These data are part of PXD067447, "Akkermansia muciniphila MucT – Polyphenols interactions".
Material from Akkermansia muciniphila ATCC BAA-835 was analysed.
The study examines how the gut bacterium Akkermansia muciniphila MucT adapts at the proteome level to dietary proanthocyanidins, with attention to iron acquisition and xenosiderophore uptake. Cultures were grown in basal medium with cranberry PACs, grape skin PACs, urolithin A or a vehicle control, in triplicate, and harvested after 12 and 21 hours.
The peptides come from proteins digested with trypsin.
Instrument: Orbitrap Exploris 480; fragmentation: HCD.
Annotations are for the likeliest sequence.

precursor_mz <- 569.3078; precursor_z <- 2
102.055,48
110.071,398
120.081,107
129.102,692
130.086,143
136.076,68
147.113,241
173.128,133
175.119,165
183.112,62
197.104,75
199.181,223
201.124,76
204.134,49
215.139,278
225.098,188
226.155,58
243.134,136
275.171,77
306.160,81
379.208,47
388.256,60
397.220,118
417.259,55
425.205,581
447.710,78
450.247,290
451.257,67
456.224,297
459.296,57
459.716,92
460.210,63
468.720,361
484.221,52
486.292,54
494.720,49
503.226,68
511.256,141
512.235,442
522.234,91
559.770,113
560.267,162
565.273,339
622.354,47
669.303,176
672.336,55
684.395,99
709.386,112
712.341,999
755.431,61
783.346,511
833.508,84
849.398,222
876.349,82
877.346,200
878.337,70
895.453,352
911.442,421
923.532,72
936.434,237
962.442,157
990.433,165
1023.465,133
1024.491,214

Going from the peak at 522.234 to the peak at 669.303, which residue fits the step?
Gap: 147.069 | Match: phenylalanine (F) | Residue mass: 147.068

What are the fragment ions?
immonium E 102.055, immonium F 120.081, y1 175.119, a2 199.181, b4-H2O++ 226.155, y2 306.160, y7-NH3++ 447.710, y7++ 456.224, y4 522.234, y5 669.303, y6 783.346, y7 911.442

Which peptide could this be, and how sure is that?
LIKNFSEMR [99%]

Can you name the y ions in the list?
y1, y2, y4, y5, y6 and y7.

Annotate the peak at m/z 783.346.
The identity of the m/z 783.346 peak is y6: the last 6 residues (NFSEMR), charge 1+.